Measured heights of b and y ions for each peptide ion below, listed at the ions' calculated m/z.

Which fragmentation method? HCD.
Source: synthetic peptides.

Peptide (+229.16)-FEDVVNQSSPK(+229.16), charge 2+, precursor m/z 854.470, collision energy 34
376.276 (rel. 0.160) <y1>
377.239 (rel. 0.190) <b1>
473.328 (rel. 1.000) <y2>
506.281 (rel. 0.190) <b2>
560.361 (rel. 0.230) <y3>
621.308 (rel. 0.910) <b3>
647.393 (rel. 0.230) <y4>
720.377 (rel. 0.370) <b4>
775.451 (rel. 0.100) <y5>
819.445 (rel. 0.290) <b5>
889.494 (rel. 0.250) <y6>
933.488 (rel. 0.140) <b6>
988.562 (rel. 0.140) <y7>
1061.547 (rel. 0.120) <b7>
1087.631 (rel. 0.140) <y8>
1148.578 (rel. 0.080) <b8>
1202.658 (rel. 0.060) <y9>
1235.611 (rel. 0.090) <b9>
1331.700 (rel. 0.040) <y10>

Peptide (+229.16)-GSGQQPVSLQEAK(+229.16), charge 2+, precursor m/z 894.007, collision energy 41
287.192 (rel. 0.190) <b1>
374.224 (rel. 0.190) <b2>
376.276 (rel. 0.440) <y1>
431.245 (rel. 0.260) <b3>
447.313 (rel. 0.470) <y2>
559.304 (rel. 0.810) <b4>
687.362 (rel. 1.000) <b5>
704.414 (rel. 0.210) <y4>
784.415 (rel. 0.100) <b6>
817.498 (rel. 0.110) <y5>
883.484 (rel. 0.180) <b7>
904.530 (rel. 0.210) <y6>
970.516 (rel. 0.160) <b8>
1003.599 (rel. 0.030) <y7>
1083.600 (rel. 0.080) <b9>
1100.651 (rel. 0.230) <y8>
1211.658 (rel. 0.070) <b10>
1228.710 (rel. 0.010) <y9>
1340.701 (rel. 0.030) <b11>

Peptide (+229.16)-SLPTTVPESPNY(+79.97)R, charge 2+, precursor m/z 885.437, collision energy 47
175.119 (rel. 0.180) <y1>
317.202 (rel. 1.000) <b1>
418.149 (rel. 0.050) <y2>
430.286 (rel. 0.370) <b2>
527.339 (rel. 0.030) <b3>
628.387 (rel. 0.070) <b4>
629.244 (rel. 0.110) <y4>
716.276 (rel. 0.130) <y5>
729.434 (rel. 0.090) <b5>
828.503 (rel. 0.020) <b6>
942.372 (rel. 0.080) <y7>
1340.588 (rel. 0.010) <y11>

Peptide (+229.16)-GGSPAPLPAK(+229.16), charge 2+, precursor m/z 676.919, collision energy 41
287.192 (rel. 0.080) <b1>
344.213 (rel. 0.150) <b2>
376.276 (rel. 0.390) <y1>
431.245 (rel. 0.440) <b3>
447.313 (rel. 0.080) <y2>
461.800 (rel. 0.030) <y7^2>
505.316 (rel. 0.050) <y8^2>
528.298 (rel. 0.040) <b4>
544.366 (rel. 1.000) <y3>
599.335 (rel. 0.470) <b5>
657.450 (rel. 0.060) <y4>
696.388 (rel. 0.070) <b6>
754.502 (rel. 0.270) <y5>
809.472 (rel. 0.220) <b7>
825.540 (rel. 0.030) <y6>
922.592 (rel. 0.080) <y7>
977.562 (rel. 0.040) <b9>

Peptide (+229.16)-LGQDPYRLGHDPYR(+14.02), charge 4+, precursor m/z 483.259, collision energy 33
189.135 (rel. 0.130) <y1>
225.129 (rel. 0.130) <y3^2>
282.642 (rel. 0.030) <y4^2>
343.254 (rel. 0.090) <b1>
351.172 (rel. 0.040) <y5^2>
352.198 (rel. 0.090) <y2>
400.276 (rel. 0.140) <b2>
429.891 (rel. 0.380) <y10^3>
449.251 (rel. 1.000) <y3>
456.252 (rel. 0.090) <b10^3>
494.595 (rel. 0.200) <b11^3>
514.275 (rel. 0.030) <y8^2>
528.334 (rel. 0.140) <b3>
530.293 (rel. 0.060) <b7^2>
564.278 (rel. 0.140) <y4>
586.835 (rel. 0.040) <b8^2>
595.807 (rel. 0.110) <y9^2>
615.346 (rel. 0.640) <b9^2>
643.361 (rel. 0.530) <b4>
644.333 (rel. 0.310) <y10^2>
683.875 (rel. 0.070) <b10^2>
701.847 (rel. 0.030) <y11^2>
741.389 (rel. 0.060) <b11^2>
794.387 (rel. 0.010) <y13^2>

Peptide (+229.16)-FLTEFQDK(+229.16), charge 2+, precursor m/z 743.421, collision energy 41
376.276 (rel. 0.900) <y1>
377.239 (rel. 1.000) <b1>
490.323 (rel. 0.480) <b2>
491.303 (rel. 0.250) <y2>
591.370 (rel. 0.310) <b3>
619.361 (rel. 0.190) <y3>
720.413 (rel. 0.460) <b4>
766.430 (rel. 0.230) <y4>
867.481 (rel. 0.150) <b5>
895.472 (rel. 0.110) <y5>
995.540 (rel. 0.060) <b6>
996.520 (rel. 0.200) <y6>
1109.604 (rel. 0.110) <y7>
1110.567 (rel. 0.180) <b7>

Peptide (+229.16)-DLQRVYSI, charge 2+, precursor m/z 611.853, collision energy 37
132.102 (rel. 0.157) <y1>
219.134 (rel. 0.562) <y2>
345.197 (rel. 0.798) <b1>
371.724 (rel. 1.000) <b4^2>
382.197 (rel. 0.079) <y3>
421.258 (rel. 0.225) <b5^2>
458.281 (rel. 0.629) <b2>
502.790 (rel. 0.449) <b6^2>
546.306 (rel. 0.494) <b7^2>
586.340 (rel. 0.337) <b3>
637.367 (rel. 0.067) <y5>
742.441 (rel. 0.045) <b4>
765.425 (rel. 0.270) <y6>
841.509 (rel. 0.034) <b5>
878.509 (rel. 0.854) <y7>
1004.573 (rel. 0.045) <b6>

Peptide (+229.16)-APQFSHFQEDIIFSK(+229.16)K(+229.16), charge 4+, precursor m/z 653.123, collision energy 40
301.207 (rel. 0.500) <b1>
367.270 (rel. 0.030) <y2^2>
376.276 (rel. 0.320) <y1>
398.260 (rel. 0.050) <b2>
410.786 (rel. 0.120) <y3^2>
449.243 (rel. 0.370) <b6^2>
484.321 (rel. 0.280) <y4^2>
522.777 (rel. 0.090) <b7^2>
526.319 (rel. 0.630) <b3>
540.863 (rel. 0.290) <y5^2>
586.806 (rel. 0.110) <b8^2>
597.405 (rel. 0.310) <y6^2>
617.357 (rel. 0.060) <y11^3>
651.327 (rel. 0.060) <b9^2>
654.918 (rel. 0.220) <y7^2>
673.387 (rel. 0.530) <b4>
708.841 (rel. 0.260) <b10^2>
719.440 (rel. 0.290) <y8^2>
760.419 (rel. 1.000) <b5>
765.383 (rel. 0.020) <b11^2>
770.428 (rel. 0.030) <y15^3>
783.469 (rel. 0.250) <y9^2>
820.566 (rel. 0.180) <y3>
857.003 (rel. 0.240) <y10^2>
897.478 (rel. 0.110) <b6>
967.634 (rel. 0.290) <y4>
1042.583 (rel. 0.020) <y13^2>
1080.718 (rel. 0.120) <y5>
1193.802 (rel. 0.040) <y6>
1308.829 (rel. 0.040) <y7>
1437.872 (rel. 0.030) <y8>

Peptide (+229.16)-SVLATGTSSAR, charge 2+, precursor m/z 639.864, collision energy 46
175.119 (rel. 0.960) <y1>
246.156 (rel. 0.150) <y2>
317.202 (rel. 1.000) <b1>
333.188 (rel. 0.110) <y3>
416.271 (rel. 0.840) <b2>
420.220 (rel. 0.110) <y4>
521.268 (rel. 0.050) <y5>
529.355 (rel. 0.860) <b3>
578.289 (rel. 0.130) <y6>
600.392 (rel. 0.630) <b4>
679.337 (rel. 0.110) <y7>
701.440 (rel. 0.200) <b5>
750.374 (rel. 0.180) <y8>
758.461 (rel. 0.200) <b6>
859.509 (rel. 0.070) <b7>
863.458 (rel. 0.140) <y9>
946.541 (rel. 0.020) <b8>
962.527 (rel. 0.080) <y10>
1033.573 (rel. 0.010) <b9>

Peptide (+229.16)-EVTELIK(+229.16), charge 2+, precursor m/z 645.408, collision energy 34
359.213 (rel. 1.000) <b1>
376.276 (rel. 0.980) <y1>
458.281 (rel. 0.610) <b2>
489.360 (rel. 0.460) <y2>
559.329 (rel. 0.290) <b3>
602.444 (rel. 0.490) <y3>
688.371 (rel. 0.670) <b4>
731.486 (rel. 0.280) <y4>
801.456 (rel. 0.640) <b5>
832.534 (rel. 0.600) <y5>
914.540 (rel. 0.440) <b6>
931.603 (rel. 0.450) <y6>

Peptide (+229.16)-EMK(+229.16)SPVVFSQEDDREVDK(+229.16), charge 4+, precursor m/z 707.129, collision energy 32
376.276 (rel. 0.286) <y1>
438.261 (rel. 0.428) <y5^2>
467.775 (rel. 0.143) <b4^2>
495.775 (rel. 1.000) <y6^2>
565.836 (rel. 0.286) <b6^2>
615.370 (rel. 0.286) <b7^2>
688.904 (rel. 0.143) <b8^2>
798.889 (rel. 0.143) <y11^2>
817.414 (rel. 0.286) <b17^3>
848.423 (rel. 0.143) <y12^2>
918.484 (rel. 0.571) <b12^2>
946.484 (rel. 0.286) <y14^2>
975.998 (rel. 0.143) <b13^2>